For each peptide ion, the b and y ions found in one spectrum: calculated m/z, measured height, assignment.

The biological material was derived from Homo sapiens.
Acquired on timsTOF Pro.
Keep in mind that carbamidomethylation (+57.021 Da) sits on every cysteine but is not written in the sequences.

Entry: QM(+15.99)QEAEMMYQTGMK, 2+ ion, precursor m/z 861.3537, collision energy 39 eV
727.3444=999 (y6+)
858.3848=675 (y7+)
864.3226=522 (b7+)
989.4253=621 (y8+)
995.3631=648 (b8+)
1118.4679=405 (y9+)
1189.5050=216 (y10+)
1446.6062=846 (y12+)

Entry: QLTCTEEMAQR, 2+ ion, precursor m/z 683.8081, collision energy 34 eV
242.1499=508 (b2+)
343.1976=709 (b3+)
374.2146=558 (y3+)
505.2551=497 (y4+)
604.2759=670 (b5+)
634.2977=391 (y5+)
763.3403=703 (y6+)
864.3880=575 (y7+)
1024.4187=474 (y8+)
1125.4663=999 (y9+)

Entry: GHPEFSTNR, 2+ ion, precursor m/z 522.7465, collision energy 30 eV
195.0876=59 (b2+)
289.1619=40 (y2+)
292.1404=27 (b3+)
390.2096=4 (y3+)
421.1830=47 (b4+)
477.2416=66 (y4+)
568.2514=47 (b5+)
624.3100=274 (y5+)
655.2834=30 (b6+)
753.3526=83 (y6+)
850.4053=999 (y7+)
870.3741=36 (b8+)